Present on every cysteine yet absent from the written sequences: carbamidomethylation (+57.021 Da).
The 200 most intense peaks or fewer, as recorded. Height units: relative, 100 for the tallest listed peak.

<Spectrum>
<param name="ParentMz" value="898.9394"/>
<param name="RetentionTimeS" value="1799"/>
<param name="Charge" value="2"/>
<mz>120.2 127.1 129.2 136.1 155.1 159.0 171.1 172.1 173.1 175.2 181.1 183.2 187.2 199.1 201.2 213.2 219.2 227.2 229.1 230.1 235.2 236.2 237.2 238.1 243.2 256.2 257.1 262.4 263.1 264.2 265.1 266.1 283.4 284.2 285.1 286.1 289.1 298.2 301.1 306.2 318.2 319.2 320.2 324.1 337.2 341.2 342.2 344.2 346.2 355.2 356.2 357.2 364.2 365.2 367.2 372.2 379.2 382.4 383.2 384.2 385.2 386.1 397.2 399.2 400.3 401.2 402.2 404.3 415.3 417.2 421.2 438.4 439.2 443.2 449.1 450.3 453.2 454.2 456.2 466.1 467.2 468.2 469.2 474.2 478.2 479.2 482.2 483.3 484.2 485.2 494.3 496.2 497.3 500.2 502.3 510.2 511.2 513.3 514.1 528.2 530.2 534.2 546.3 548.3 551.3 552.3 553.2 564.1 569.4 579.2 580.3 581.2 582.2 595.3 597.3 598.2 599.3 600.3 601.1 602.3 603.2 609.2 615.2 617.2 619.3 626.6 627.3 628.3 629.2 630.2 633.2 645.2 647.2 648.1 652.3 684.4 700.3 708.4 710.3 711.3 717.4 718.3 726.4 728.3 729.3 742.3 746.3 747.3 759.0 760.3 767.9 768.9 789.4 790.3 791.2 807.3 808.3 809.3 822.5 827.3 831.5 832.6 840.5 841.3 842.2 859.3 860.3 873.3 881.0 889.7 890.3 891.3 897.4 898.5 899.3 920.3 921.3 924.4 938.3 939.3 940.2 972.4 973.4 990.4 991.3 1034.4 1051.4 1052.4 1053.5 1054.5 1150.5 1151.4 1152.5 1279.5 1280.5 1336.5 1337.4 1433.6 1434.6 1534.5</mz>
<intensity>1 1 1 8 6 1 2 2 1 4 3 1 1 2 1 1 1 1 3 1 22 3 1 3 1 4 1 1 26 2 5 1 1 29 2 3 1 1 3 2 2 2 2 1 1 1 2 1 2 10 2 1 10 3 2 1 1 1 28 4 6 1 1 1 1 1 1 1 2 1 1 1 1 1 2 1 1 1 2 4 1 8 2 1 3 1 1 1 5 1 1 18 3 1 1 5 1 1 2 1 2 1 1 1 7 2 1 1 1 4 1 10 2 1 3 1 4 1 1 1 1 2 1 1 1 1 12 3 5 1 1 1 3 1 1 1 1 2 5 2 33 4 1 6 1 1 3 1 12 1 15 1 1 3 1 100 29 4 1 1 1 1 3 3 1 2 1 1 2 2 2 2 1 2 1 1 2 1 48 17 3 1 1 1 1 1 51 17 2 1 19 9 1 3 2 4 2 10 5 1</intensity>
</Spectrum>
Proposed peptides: {"VYTPGEVLMPEAGFMR": "firm, 99%"}
Precursor error: +0.3 ppm | Bonds covered: 12 of 15 | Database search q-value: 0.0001 | Measured neutral mass: 1795.864 Da | Stretches of unproven order: V1-Y2, G13-M15
What each peak is: 136.1 imm(Y); 175.2 y1; 235.2 a2; 263.1 b2; 364.2 b3; 365.2 b3 iso1; 510.2 y4; 511.2 y4 iso1; 581.2 y5; 582.2 y5 iso1; 629.2 b6-H2O; 630.2 b6-H2O iso1; 647.2 b6; 648.1 b6 iso1; 710.3 y6; 711.3 y6 iso1; 717.4 y13++; 728.3 b7-H2O; 729.3 b7-H2O iso1; 746.3 b7; 747.3 b7 iso1; 759.0 y14-H2O++; 767.9 y14++; 790.3 y7-NH3; 791.2 y7-NH3 iso1; 807.3 y7; 808.3 y7 iso1; 859.3 b8; 860.3 b8 iso1; 938.3 y8; 939.3 y8 iso1; 1051.4 y9; 1052.4 y9 iso1; 1150.5 y10; 1151.4 y10 iso1; 1279.5 y11; 1280.5 y11 iso1; 1336.5 y12; 1337.4 y12 iso1; 1433.6 y13; 1434.6 y13 iso1

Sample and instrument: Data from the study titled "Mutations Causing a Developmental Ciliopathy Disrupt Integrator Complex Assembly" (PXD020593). Organisms in this study: Drosophila melanogaster and Homo sapiens. Nuclear extracts, anti-FLAG agarose immunoprecipitation, S-Trap digestion with trypsin; nanoLC-MS/MS on C18 PepMap column, Orbitrap Fusion, positive mode top-speed DDA with ion-trap CID MS/MS, label free. Recorded for this sample: strain: S2. Enzyme used for proteolysis: trypsin. Source instrument: Orbitrap Fusion. Low-resolution MS/MS; allow 0.5 m/z on fragment masses.